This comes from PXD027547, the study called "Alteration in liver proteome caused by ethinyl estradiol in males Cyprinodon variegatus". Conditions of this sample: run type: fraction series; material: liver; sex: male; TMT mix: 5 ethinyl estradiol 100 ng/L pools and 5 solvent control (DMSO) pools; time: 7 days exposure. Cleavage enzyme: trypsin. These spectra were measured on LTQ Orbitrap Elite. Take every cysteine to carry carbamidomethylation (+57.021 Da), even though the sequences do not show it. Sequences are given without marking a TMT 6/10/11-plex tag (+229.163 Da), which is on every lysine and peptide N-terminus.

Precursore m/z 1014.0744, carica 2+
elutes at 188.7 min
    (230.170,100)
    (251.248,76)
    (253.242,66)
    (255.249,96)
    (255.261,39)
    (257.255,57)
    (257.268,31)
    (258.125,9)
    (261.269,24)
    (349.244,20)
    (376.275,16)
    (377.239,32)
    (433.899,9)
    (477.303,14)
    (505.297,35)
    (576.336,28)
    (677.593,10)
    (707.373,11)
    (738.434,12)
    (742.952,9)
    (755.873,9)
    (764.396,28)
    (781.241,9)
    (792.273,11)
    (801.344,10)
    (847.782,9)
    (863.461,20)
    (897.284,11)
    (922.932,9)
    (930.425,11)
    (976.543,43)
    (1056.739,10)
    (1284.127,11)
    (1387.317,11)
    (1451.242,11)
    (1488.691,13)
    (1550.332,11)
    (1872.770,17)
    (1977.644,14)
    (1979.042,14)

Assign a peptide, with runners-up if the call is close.
FQAMGVIIAETFNK, very strong

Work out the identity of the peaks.
230.17 -> tag ion | 349.24 -> a1 | 376.28 -> y1 | 377.24 -> b1 | 477.30 -> a2 | 505.30 -> b2 | 576.34 -> b3 | 707.37 -> b4 | 738.43 -> y4 | 764.40 -> b5 | 863.46 -> b6 | 976.54 -> b7

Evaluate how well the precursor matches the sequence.
The deviation from the calculated m/z of 1014.0736 is +0.8 ppm.

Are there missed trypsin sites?
None present.

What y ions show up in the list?
y1 and y4.

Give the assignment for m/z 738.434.
The identity of the m/z 738.434 peak is y4: the last 4 residues (TFNK), charge 1+.